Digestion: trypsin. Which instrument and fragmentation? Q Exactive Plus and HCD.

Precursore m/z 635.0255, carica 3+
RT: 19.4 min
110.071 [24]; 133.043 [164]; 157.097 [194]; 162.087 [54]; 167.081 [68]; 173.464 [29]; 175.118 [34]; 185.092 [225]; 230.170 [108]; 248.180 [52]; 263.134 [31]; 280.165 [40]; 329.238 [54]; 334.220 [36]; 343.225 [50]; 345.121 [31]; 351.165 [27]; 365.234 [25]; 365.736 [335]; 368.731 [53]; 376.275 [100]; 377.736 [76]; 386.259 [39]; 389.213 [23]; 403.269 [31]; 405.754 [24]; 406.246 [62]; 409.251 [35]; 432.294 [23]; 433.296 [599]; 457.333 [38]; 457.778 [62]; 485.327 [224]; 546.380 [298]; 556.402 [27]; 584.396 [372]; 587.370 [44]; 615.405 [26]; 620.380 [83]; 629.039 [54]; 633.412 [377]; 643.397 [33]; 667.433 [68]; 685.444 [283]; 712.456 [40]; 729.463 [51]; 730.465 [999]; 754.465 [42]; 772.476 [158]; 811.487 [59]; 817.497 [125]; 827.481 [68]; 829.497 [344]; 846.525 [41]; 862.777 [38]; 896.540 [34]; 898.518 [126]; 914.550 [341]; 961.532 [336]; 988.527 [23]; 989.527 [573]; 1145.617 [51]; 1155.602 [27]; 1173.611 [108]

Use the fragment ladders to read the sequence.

From precursor m/z 635.0255 and charge 3+, the neutral mass comes to 1902.055 Da.

Starting from water plus a proton (19.018), the y series reads from the C-terminus:
y1 376.275: +357.257 = K(+229.16)
y2 433.296: +57.021 = G
y3 546.380: +113.084 = L/I
y4 633.412: +87.032 = S
y5 730.465: +97.053 = P
y6 817.497: +87.032 = S
y7 914.550: +97.053 = P
What remains between the final y ion and the whole peptide (MH+)? 988.51 = unidentified residues

b series, N-terminal residue first, counted from a proton (1.007):
b1 329.238: +328.231 = V with the terminal +229.16
b2 386.259: +57.021 = G
b3 485.327: +99.068 = V
b4 584.396: +99.069 = V
b5 685.444: +101.048 = T
b6 772.476: +87.032 = S
b7 829.497: +57.021 = G
b8 989.527: +160.030 = C(+57.02)
b10 1173.611: +184.084 = a gap that could be P + S

So the match is (+229.16)-VGVVTSGC(+57.02)PSPSLGK(+229.16), and its mass works out to 1902.065 Da. The steps do not tell L from I, so the letters chosen there are not shown by the ladders.

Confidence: very high
Ion assignments:
- y1, 376.275
- y2, 433.296
- y3, 546.380
- y4, 633.412
- y5, 730.465
- y5^2, 365.736
- y6, 817.497
- y6^2, 409.251
- y7, 914.550
- y7^2, 457.778
- b1, 329.238
- b2, 386.259
- b3, 485.327
- b4, 584.396
- b5, 685.444
- b6, 772.476
- b7, 829.497
- b8, 989.527
- b10, 1173.611
- y4-H2O, 615.405
- y5-H2O, 712.456
- y7-H2O, 896.540
- b5-H2O, 667.433
- b6-H2O, 754.465
- b7-H2O, 811.487
- b10-H2O, 1155.602
- a3, 457.333
- a4, 556.402
- a8, 961.532
- a10, 1145.617
- GV internal, 157.097
- PS-H2O internal, 167.081
- PS internal, 185.092
- C(+57.02)PS internal, 345.121
- imm(C(cam)), 133.043
- intact tag, 230.170